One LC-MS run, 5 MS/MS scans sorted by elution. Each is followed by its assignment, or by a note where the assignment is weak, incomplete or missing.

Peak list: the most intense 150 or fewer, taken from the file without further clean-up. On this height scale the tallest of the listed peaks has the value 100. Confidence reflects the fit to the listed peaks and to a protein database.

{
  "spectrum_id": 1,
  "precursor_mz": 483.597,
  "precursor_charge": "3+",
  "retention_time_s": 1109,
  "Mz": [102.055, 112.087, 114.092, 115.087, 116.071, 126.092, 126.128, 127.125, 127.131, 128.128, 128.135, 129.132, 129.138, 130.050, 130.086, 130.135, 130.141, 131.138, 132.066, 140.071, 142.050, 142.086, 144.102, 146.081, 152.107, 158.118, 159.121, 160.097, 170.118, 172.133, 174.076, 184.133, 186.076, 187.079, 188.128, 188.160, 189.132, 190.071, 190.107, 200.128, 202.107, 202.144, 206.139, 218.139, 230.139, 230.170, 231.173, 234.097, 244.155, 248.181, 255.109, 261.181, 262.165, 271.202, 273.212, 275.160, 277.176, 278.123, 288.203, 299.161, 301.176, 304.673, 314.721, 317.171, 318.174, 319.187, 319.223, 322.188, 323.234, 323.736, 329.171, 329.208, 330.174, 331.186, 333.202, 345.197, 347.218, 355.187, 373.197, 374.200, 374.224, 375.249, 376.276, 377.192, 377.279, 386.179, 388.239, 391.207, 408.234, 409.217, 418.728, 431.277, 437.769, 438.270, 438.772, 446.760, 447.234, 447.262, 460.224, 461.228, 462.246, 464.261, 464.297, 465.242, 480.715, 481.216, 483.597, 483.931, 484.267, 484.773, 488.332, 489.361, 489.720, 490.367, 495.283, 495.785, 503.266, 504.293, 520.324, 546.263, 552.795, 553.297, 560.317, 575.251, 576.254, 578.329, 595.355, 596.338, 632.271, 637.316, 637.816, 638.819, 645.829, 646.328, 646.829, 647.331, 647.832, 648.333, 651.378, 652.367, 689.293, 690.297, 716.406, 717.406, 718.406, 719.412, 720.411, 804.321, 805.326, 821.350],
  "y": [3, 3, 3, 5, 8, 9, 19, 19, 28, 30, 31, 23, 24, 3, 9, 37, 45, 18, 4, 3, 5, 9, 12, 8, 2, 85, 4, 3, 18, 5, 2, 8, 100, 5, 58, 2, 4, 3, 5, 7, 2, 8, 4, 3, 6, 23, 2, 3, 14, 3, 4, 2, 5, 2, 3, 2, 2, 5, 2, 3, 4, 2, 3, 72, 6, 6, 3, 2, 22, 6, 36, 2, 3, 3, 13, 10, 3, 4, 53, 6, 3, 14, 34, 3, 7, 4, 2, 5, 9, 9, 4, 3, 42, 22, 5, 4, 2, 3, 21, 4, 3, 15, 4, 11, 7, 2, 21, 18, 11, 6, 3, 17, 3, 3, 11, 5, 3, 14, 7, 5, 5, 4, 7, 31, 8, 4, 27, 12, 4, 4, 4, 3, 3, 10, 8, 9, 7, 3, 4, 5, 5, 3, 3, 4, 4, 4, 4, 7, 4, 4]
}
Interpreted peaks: 376.28 = y1 +K[TMT6plex], 489.36 = y2 +I, 323.23 = y3++ +R, 437.77 = y6++ +GGD, 495.28 = y7++ +D, 552.80 = y8++ +D, 345.20 = b1 +[TMT6plex]-D, 460.22 = b2 +D, 575.25 = b3 +D, 632.27 = b4 +G, 689.29 = b5 +G, 804.32 = b6 +D, 480.72 = b7++ +R, 314.72 = y3-NH3++, 483.60 = precursor+++, 112.09 = imm. R-NH3, 230.17 = whole tag, 126.13 = reporter ion, 127.13 = reporter ion, 127.13 = reporter ion, 128.13 = reporter ion, 128.14 = reporter ion, 129.13 = reporter ion, 129.14 = reporter ion, 130.14 = reporter ion, 130.14 = reporter ion, 131.14 = reporter ion, 231.17 = whole tag M+1, 323.74 = y3++ M+1, 377.28 = y1 M+1, 438.27 = y6++ M+1, 438.77 = y6++ M+2, 461.23 = b2 M+1, 481.22 = b7++ M+1, 483.93 = precursor+++ M+1, 484.27 = precursor+++ M+2, 490.37 = y2 M+1, 495.79 = y7++ M+1, 553.30 = y8++ M+1, 576.25 = b3 M+1, 690.30 = b5 M+1, 805.33 = b6 M+1
Candidate: [TMT6plex]-DDDGGDRIK[TMT6plex]
Confidence: very strong
Share of listed intensity explained: 40% | Bonds covered: 8 of 8 | Precursor neutral mass: 1447.769 Da | Specificity: one end was not made by the enzyme | Residues whose order the peaks leave open: none

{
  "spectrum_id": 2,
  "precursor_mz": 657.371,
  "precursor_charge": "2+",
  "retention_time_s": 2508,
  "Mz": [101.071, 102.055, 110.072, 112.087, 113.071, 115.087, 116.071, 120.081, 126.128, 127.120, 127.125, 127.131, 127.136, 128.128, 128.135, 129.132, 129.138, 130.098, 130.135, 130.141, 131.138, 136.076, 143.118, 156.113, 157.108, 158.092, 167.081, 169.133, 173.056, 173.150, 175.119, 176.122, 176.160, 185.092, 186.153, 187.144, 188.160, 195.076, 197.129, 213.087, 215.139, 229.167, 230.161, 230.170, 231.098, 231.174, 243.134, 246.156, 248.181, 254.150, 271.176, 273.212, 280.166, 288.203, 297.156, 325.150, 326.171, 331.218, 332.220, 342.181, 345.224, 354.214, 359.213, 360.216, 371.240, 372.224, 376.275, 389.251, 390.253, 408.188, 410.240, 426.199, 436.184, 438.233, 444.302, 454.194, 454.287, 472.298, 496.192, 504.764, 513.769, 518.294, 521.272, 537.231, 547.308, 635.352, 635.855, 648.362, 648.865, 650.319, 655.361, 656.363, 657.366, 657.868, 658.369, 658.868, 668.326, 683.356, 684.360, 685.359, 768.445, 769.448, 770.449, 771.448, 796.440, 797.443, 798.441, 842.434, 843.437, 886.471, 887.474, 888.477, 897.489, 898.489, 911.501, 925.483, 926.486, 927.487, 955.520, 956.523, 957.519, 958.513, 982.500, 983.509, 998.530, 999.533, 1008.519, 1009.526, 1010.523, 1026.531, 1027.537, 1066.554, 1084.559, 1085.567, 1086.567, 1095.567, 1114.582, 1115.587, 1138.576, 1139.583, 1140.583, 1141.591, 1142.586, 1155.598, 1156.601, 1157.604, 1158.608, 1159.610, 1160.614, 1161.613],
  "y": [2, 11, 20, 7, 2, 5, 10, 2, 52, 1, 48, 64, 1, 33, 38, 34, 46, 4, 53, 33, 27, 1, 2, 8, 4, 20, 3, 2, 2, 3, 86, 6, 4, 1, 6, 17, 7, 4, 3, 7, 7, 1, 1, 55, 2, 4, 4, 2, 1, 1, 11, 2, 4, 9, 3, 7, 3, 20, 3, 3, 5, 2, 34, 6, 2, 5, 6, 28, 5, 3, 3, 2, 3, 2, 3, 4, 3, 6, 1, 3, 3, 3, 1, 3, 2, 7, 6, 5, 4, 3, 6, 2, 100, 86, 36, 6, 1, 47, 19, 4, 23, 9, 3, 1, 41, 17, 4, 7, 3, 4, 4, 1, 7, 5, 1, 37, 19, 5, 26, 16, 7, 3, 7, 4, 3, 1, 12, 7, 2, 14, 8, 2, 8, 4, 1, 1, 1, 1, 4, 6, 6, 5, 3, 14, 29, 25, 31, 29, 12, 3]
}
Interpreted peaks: 175.12 = y1 +R, 288.20 = y2 +L, 389.25 = y3 +T, 518.29 = y4 +E, 842.43 = y8, 955.52 = y9 +I, 359.21 = b1 +[TMT6plex]-E, 472.30 = b2 +I, 683.36 = b5 +D[Dehydrated]GG, 796.44 = b6 +L, 925.48 = b7 +E, 1026.53 = b8 +T, 157.11 = y1-H2O, 158.09 = y1-NH3, 271.18 = y2-NH3, 371.24 = y3-H2O, 372.22 = y3-NH3, 454.29 = b2-H2O, 1008.52 = b8-H2O, 331.22 = a1, 444.30 = a2, 655.36 = a5, 768.45 = a6, 897.49 = a7, 998.53 = a8, 648.36 = precursor-H2O++, 657.37 = precursor++, 187.14 = int. TL-CO, 197.13 = int. TL-H2O, 213.09 = int. ET-H2O, 215.14 = int. TL, 231.10 = int. ET, 243.13 = int. LE, 325.15 = int. ID[Dehydrated]GG, 102.06 = imm. E, 112.09 = imm. R-NH3, 230.17 = whole tag, 126.13 = reporter ion, 127.12 = reporter ion, 127.13 = reporter ion, 127.13 = reporter ion, 127.14 = reporter ion, 128.13 = reporter ion, 128.14 = reporter ion, 129.13 = reporter ion, 129.14 = reporter ion, 130.14 = reporter ion, 130.14 = reporter ion, 131.14 = reporter ion, 176.12 = y1 M+1, 231.17 = whole tag M+1, 332.22 = a1 M+1, 360.22 = b1 M+1, 390.25 = y3 M+1, 648.87 = precursor-H2O++ M+1, 656.36 = a5 M+1, 657.87 = precursor++ M+1, 658.37 = precursor++ M+2, 658.87 = precursor++ M+3, 684.36 = b5 M+1, 685.36 = b5 M+2, 769.45 = a6 M+1, 770.45 = a6 M+2, 771.45 = a6 M+3, 797.44 = b6 M+1, 798.44 = b6 M+2, 843.44 = y8 M+1, 898.49 = a7 M+1, 926.49 = b7 M+1, 927.49 = b7 M+2, 956.52 = y9 M+1, 957.52 = y9 M+2, 999.53 = a8 M+1, 1009.53 = b8-H2O M+1, 1010.52 = b8-H2O M+2, 1027.54 = b8 M+1
Candidate: [TMT6plex]-EID[Dehydrated]GGLETLR
Confidence: strong
Share of listed intensity explained: 79% | Bonds covered: 7 of 9 | Precursor neutral mass: 1312.727 Da | Residues whose order the peaks leave open: D3-G5

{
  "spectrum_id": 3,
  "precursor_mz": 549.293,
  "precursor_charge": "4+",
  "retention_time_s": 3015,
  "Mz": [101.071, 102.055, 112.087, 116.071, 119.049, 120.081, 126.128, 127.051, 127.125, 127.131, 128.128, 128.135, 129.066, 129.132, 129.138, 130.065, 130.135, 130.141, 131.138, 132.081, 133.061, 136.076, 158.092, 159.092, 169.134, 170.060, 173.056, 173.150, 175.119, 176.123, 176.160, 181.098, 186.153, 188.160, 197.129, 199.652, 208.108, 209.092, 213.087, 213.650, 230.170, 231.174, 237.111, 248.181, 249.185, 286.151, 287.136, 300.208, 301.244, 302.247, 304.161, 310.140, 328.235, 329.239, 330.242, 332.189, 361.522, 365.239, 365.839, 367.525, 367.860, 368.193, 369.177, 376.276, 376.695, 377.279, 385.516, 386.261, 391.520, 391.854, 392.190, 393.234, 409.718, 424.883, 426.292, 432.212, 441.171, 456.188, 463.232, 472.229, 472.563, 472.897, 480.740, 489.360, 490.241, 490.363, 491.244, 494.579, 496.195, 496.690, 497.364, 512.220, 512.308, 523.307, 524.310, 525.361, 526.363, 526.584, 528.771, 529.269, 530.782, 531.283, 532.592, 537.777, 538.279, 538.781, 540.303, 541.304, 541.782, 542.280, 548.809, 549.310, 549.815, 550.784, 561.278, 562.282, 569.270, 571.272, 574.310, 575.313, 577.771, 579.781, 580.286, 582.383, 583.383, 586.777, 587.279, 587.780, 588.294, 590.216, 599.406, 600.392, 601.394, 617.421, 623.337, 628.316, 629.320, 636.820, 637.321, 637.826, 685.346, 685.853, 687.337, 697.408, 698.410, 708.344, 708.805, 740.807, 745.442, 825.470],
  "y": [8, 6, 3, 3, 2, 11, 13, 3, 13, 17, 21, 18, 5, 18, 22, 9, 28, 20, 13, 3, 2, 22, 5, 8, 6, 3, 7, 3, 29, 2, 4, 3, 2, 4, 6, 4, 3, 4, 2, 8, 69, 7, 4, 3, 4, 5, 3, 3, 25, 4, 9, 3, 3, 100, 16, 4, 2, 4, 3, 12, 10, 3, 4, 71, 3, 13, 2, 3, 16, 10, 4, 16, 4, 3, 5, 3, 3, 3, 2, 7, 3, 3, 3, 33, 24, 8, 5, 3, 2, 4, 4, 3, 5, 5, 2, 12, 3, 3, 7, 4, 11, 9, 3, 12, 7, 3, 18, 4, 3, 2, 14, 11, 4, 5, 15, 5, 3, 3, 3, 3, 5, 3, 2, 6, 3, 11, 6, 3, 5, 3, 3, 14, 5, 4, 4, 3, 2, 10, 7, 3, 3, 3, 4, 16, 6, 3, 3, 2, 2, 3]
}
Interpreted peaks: no assignments
Candidate: no reliable match
Precursor neutral mass: 2193.143 Da

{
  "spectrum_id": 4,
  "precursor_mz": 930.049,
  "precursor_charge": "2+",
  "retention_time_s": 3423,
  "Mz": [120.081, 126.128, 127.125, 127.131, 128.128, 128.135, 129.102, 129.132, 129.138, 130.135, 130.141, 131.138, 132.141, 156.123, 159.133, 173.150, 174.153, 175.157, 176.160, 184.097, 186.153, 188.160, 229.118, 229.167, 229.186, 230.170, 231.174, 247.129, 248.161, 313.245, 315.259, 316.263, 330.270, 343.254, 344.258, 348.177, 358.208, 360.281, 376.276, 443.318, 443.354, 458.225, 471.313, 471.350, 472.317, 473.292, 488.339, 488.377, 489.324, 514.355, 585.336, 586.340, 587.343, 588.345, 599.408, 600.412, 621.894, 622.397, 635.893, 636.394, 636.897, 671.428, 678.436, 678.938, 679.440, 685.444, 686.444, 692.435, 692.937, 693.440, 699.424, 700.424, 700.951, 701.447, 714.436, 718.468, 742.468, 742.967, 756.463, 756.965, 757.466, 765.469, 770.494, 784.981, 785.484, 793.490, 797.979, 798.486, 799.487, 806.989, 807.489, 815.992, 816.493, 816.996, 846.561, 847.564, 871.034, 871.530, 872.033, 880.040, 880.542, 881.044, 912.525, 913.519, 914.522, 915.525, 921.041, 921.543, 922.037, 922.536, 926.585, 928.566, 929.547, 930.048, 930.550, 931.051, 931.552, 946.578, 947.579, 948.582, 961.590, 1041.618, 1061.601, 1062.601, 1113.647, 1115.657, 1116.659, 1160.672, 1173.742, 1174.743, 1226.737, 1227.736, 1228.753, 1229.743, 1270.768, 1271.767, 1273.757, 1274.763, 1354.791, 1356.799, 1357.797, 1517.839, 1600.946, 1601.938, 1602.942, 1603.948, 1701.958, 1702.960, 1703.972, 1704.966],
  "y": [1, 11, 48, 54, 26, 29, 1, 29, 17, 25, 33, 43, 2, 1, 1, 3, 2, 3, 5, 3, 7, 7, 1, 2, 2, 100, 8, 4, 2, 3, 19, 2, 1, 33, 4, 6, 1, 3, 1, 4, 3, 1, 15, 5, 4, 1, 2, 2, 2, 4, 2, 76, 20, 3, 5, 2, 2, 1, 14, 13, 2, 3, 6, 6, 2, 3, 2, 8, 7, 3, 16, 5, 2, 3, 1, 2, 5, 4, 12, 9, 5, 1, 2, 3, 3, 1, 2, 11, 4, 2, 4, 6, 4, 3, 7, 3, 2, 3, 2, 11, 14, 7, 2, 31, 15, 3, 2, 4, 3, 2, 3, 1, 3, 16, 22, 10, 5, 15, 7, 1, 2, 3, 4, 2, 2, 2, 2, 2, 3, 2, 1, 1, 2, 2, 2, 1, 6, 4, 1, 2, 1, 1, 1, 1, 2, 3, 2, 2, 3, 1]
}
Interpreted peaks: 376.28 = y1 +K[TMT6plex], 718.47 = y4 +LQT, 946.58 = y5 +K[Succinyl], 1061.60 = y6 +D, 1160.67 = y7 +V, 1273.76 = y8 +L, 343.25 = b1 +[TMT6plex]-L, 471.31 = b2 +Q, 586.34 = b3 +D, 699.42 = b4 +L, 798.49 = b5 +V, 913.52 = b6 +D, 315.26 = a1, 443.32 = a2, 671.43 = a4, 770.49 = a5, 921.04 = precursor-H2O++, 921.54 = precursor-NH3++, 930.05 = precursor++, 229.12 = int. DL, 230.17 = whole tag, 126.13 = reporter ion, 127.13 = reporter ion, 127.13 = reporter ion, 128.13 = reporter ion, 128.14 = reporter ion, 129.13 = reporter ion, 129.14 = reporter ion, 130.14 = reporter ion, 130.14 = reporter ion, 131.14 = reporter ion, 132.14 = reporter ion M+1, 231.17 = whole tag M+1, 316.26 = a1 M+1, 344.26 = b1 M+1, 472.32 = b2 M+1, 587.34 = b3 M+1, 588.35 = b3 M+2, 700.42 = b4 M+1, 799.49 = b5 M+1, 914.52 = b6 M+1, 915.53 = b6 M+2, 922.04 = precursor-NH3++ M+1, 922.54 = precursor-NH3++ M+2, 930.55 = precursor++ M+1, 931.05 = precursor++ M+2, 931.55 = precursor++ M+3, 947.58 = y5 M+1, 948.58 = y5 M+2, 1062.60 = y6 M+1, 1274.76 = y8 M+1
Candidate: [TMT6plex]-LQDLVDK[Succinyl]LQTK[TMT6plex]
Confidence: strong
Share of listed intensity explained: 71% | Bonds covered: 8 of 10 | Precursor neutral mass: 1858.083 Da | Residues whose order the peaks leave open: L8-T10

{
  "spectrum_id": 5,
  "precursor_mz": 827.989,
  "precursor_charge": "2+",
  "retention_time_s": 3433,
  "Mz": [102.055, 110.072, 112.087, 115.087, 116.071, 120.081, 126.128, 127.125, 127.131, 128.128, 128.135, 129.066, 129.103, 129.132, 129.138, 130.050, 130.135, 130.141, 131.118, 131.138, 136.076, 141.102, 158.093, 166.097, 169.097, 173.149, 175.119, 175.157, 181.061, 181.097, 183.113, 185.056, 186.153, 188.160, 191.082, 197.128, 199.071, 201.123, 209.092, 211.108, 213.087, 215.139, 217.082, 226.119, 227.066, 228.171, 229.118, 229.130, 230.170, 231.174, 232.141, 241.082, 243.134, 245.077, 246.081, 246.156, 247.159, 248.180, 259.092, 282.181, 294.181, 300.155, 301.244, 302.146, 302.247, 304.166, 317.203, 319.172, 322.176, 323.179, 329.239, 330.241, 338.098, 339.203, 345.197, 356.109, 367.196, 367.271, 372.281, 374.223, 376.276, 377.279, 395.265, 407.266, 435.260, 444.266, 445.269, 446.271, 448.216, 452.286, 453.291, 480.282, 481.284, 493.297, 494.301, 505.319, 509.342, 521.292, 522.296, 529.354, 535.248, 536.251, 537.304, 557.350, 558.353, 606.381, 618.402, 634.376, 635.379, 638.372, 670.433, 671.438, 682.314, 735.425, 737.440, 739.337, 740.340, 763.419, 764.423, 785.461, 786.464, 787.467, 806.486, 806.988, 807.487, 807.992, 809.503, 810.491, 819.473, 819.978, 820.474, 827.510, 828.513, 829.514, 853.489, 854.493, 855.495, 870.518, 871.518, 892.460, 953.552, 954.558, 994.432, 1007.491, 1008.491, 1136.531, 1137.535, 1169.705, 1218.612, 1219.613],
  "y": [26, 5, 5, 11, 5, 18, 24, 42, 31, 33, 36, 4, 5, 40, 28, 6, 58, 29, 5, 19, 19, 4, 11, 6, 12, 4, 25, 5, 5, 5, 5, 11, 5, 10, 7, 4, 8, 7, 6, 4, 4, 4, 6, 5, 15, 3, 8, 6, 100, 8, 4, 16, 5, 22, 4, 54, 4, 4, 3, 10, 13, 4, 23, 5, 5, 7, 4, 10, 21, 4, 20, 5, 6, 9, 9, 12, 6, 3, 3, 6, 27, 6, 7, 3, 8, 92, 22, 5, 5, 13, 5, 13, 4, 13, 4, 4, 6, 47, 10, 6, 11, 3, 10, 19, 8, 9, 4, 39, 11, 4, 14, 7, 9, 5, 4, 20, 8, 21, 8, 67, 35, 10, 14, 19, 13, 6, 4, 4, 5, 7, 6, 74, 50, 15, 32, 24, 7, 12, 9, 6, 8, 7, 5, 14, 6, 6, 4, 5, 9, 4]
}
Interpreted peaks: 175.12 = y1 +R, 232.14 = y2 +G, 319.17 = y3 +S, 329.24 = b1 +[TMT6plex]-V, 444.27 = b2 +D, 557.35 = b3 +I, 670.43 = b4 +L, 785.46 = b5 +D, 953.55 = b7 +PA, 158.09 = y1-NH3, 302.15 = y3-NH3, 301.24 = a1, 529.35 = a3, 282.18 = int. PAL, 395.27 = int. PALL, 112.09 = imm. R-NH3, 230.17 = whole tag, 126.13 = reporter ion, 127.13 = reporter ion, 127.13 = reporter ion, 128.13 = reporter ion, 128.14 = reporter ion, 129.13 = reporter ion, 129.14 = reporter ion, 130.14 = reporter ion, 130.14 = reporter ion, 131.14 = reporter ion, 231.17 = whole tag M+1, 302.25 = a1 M+1, 330.24 = b1 M+1, 445.27 = b2 M+1, 446.27 = b2 M+2, 558.35 = b3 M+1, 671.44 = b4 M+1, 786.46 = b5 M+1, 787.47 = b5 M+2, 954.56 = b7 M+1
Candidate: [TMT6plex]-VDILDPALLRSGR picked at isotope +1
Confidence: strong
Share of listed intensity explained: 43% | Bonds covered: 9 of 12 | Precursor neutral mass: 1653.963 Da (M+1 peak) | Residues whose order the peaks leave open: P6-A7, L8-R10

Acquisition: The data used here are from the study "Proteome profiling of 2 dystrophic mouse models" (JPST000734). Sample: Mus musculus. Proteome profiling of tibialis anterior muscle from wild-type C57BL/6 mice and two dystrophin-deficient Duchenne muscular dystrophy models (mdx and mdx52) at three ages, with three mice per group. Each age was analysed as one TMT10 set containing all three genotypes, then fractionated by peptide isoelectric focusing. Recorded for this sample: strain: C57BL/6 background; material: tibialis anterior muscle; health: mixed: healthy and Duchenne muscular dystrophy models; time: 80 weeks of age; multiplexed genotypes: wild type, mdx, mdx52 (3 mice each); fraction: IEF fraction 20. Digestion protease: trypsin. Acquired on Q Exactive with HCD.